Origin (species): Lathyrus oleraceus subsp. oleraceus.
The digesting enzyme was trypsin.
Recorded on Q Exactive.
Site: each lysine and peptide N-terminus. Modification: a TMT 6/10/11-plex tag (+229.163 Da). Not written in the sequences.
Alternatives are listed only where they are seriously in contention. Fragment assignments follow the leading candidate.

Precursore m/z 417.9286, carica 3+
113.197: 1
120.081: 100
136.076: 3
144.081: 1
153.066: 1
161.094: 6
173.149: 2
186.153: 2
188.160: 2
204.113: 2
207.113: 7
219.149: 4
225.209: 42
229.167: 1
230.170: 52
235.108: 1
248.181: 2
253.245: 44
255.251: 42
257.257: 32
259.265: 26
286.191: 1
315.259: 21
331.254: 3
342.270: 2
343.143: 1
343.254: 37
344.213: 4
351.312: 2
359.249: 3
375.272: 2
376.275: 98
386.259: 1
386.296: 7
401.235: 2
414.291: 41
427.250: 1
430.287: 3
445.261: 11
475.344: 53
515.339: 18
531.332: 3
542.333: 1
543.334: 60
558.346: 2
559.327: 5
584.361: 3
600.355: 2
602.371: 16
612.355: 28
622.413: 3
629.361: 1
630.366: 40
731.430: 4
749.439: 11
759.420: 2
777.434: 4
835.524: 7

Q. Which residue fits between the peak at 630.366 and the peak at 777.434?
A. It works out to 147.068, which fits phenylalanine (F) (residue mass 147.068).

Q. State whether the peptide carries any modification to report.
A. No, none.

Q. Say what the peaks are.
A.
| m/z | ion |
|---|---|
| 376.28 | y1 +K |
| 475.34 | y2 +V |
| 622.41 | y3 +F |
| 343.25 | b1 +I |
| 414.29 | b2 +A |
| 543.33 | b3 +E |
| 630.37 | b4 +S |
| 777.43 | b5 +F |
| 359.25 | y1-NH3 |
| 612.36 | b4-H2O |
| 759.42 | b5-H2O |
| 315.26 | a1 |
| 386.30 | a2 |
| 515.34 | a3 |
| 602.37 | a4 |
| 749.44 | a5 |
| 207.11 | int. SF-CO |
| 235.11 | int. SF |
| 120.08 | immonium F |
| 230.17 | whole tag |

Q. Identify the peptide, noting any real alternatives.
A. IAESFVK (0.99)

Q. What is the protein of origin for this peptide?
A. Outer envelope pore protein 16-2, chloroplastic (KIW84_040881, A0A9D5AQE3, Pisum sativum), residues 69 to 75; it is shared, with other genes numbering 2.

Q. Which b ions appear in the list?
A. b1, b2, b3, b4 and b5.

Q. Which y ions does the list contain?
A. y1, y2 and y3.

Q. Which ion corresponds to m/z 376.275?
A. m/z 376.275 is labelled y1, which refers to the last residue (K), charge 1+.